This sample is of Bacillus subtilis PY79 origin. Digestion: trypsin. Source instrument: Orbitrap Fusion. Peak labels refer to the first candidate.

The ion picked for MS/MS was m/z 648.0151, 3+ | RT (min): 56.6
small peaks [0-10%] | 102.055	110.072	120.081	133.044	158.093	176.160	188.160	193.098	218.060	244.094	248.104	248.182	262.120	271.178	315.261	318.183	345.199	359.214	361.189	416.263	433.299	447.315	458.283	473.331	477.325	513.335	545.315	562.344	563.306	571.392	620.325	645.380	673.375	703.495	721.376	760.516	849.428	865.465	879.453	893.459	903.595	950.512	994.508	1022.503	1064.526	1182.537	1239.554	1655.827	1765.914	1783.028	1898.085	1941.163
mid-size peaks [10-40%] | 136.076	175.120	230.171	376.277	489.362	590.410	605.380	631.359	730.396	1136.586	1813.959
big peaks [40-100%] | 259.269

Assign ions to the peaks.
y(1) (376.277); y(2) (489.362); y(3) (590.410); y(4) (703.495); y(5) (760.516); b(1) (359.214); b(2) (458.283); b(3) (545.315); b(4) (673.375); b(5) (730.396); b(6) (893.459); b(7) (1022.503); b(8) (1182.537); b(9) (1239.554); a(4) (645.380); a(6) (865.465); a(7) (994.508); immonium E (102.055); immonium C(cam) (133.044); immonium Y (136.076); tag ion (230.171)

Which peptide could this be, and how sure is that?
[+229.1629]-EVSQGYEC[+57.0215]GITIK[+229.1629] (confident, 99%)

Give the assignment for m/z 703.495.
What appears at m/z 703.495 is y(4), namely the last 4 residues (ITIK), charge 1+.

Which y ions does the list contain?
y1, y2, y3, y4 and y5.